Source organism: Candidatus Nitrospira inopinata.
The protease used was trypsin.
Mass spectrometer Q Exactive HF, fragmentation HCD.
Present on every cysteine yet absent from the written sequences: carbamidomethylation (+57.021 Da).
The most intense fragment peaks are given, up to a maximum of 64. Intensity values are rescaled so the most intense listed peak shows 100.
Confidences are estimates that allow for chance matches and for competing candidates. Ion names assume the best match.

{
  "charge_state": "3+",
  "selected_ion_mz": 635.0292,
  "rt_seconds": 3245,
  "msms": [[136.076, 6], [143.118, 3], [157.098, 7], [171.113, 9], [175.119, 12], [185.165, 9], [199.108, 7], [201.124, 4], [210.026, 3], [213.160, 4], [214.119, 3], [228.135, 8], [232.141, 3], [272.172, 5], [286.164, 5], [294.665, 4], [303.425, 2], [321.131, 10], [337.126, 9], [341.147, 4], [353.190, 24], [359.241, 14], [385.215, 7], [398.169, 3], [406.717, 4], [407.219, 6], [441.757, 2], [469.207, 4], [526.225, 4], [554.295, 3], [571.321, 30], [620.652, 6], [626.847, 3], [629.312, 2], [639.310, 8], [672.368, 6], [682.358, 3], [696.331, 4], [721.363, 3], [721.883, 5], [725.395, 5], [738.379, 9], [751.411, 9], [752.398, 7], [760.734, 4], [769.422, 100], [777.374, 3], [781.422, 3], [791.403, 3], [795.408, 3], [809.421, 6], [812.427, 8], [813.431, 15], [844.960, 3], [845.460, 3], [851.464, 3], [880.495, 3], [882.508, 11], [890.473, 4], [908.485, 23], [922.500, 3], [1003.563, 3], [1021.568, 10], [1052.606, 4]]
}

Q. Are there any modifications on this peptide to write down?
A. No modification to report.

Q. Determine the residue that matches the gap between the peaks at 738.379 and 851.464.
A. Measured gap 113.085 versus residue mass 113.084: a match to leucine or isoleucine (L/I).

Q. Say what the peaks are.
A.
m/z 143.118: internal-IG-CO
m/z 171.113: internal-IG
m/z 175.119: y1
m/z 185.165: a2
m/z 199.108: internal-PT
m/z 213.160: b2
m/z 286.164: y5^2
m/z 341.147: internal-PGGE
m/z 359.241: y3
m/z 385.215: y7^2
m/z 441.757: y8^2
m/z 469.207: internal-PGGEQ
m/z 554.295: y5-NH3
m/z 571.321: y5
m/z 672.368: y6
m/z 738.379: b8
m/z 751.411: y7-H2O
m/z 752.398: y7-NH3
m/z 769.422: y7
m/z 851.464: b9
m/z 880.495: a10
m/z 882.508: y8
m/z 890.473: b10-H2O
m/z 908.485: b10
m/z 1003.563: b11-H2O
m/z 1021.568: b11
m/z 1052.606: y10

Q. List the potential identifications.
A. VIGPGGEQLGILPTPDALR
Probability correct: 0.99

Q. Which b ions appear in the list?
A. b2, b8, b9, b10 and b11.

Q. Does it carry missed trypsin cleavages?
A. Zero missed sites.

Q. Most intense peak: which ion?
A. The peak at m/z 769.422 belongs to y7, i.e. the last 7 residues (PTPDALR), charge 1+.

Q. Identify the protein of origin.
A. Translation initiation factor IF-3 (infC, A0A0S4KP67), residues 12 to 30.